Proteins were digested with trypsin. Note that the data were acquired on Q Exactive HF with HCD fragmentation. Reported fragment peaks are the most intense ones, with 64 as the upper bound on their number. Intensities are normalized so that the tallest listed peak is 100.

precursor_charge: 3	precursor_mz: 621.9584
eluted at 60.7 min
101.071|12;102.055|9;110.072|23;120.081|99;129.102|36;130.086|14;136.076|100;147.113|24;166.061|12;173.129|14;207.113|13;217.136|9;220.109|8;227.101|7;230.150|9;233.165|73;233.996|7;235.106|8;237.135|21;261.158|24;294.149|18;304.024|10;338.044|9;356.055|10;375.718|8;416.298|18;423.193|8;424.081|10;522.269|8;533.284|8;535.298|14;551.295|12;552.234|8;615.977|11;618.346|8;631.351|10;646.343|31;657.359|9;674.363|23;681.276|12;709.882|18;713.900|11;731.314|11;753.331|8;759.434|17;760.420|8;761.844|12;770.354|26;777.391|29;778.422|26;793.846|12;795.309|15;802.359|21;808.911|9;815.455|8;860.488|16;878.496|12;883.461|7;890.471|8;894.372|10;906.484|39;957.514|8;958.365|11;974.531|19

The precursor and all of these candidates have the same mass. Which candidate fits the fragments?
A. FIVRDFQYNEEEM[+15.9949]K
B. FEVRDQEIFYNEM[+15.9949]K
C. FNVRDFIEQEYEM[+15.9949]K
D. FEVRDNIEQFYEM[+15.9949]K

Select A (FIVRDFQYNEEEM[+15.9949]K).

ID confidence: secure
Labelled peaks: 147.11: y1, 294.15: y2, 423.19: y3, 552.23: y4, 681.28: y5, 795.31: y6, 958.37: y7, 802.36: y12++, 261.16: b2, 631.35: b5, 778.42: b6, 906.48: b7, 129.10: y1-H2O, 130.09: y1-NH3, 230.15: y2-CH4SO, 770.35: y12-CH4SO++, 793.85: y12-NH3++, 760.42: b6-H2O, 233.17: a2, 101.07: imm. Q, 102.06: imm. E, 120.08: imm. F, 136.08: imm. Y